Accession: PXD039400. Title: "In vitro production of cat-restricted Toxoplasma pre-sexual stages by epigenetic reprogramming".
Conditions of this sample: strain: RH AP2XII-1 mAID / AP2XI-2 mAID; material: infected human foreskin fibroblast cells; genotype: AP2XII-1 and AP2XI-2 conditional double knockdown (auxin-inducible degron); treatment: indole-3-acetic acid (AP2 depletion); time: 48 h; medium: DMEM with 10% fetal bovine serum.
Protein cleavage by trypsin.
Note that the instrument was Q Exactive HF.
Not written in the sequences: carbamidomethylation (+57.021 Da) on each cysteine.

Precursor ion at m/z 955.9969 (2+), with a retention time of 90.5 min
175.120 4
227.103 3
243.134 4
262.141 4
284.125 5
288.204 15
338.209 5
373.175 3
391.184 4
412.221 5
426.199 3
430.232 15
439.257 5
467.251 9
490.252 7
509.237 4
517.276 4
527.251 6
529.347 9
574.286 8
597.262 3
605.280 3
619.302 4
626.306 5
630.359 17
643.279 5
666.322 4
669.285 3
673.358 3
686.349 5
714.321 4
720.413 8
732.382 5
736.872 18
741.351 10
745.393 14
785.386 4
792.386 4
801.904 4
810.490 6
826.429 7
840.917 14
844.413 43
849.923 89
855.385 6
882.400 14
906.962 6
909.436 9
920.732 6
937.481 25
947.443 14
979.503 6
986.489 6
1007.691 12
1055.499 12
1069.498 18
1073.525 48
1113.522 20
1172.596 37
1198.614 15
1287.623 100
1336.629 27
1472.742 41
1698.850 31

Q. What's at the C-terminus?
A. That is arginine (R).

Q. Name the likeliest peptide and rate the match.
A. VLPEGKDVDNVDLNDIR - secure, 99%

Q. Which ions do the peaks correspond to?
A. 175.120 is y1; 227.103 is int PE; 284.125 is int PEG; 288.204 is y2; 412.221 is int PEGK; 439.257 is b4; 517.276 is y4; 527.251 is int PEGKD; 630.359 is y5; 736.872 is y13++; 745.393 is y6; 792.386 is y14-H2O++; 840.917 is y15-H2O++; 849.923 is y15++; 1073.525 is y9; 1172.596 is y10; 1287.623 is y11; 1472.742 is y13; 1698.850 is y15

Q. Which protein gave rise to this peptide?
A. T-complex protein 1 subunit delta (BN1205_020320, B6KDJ0, Toxoplasma gondii), residues 194 to 210.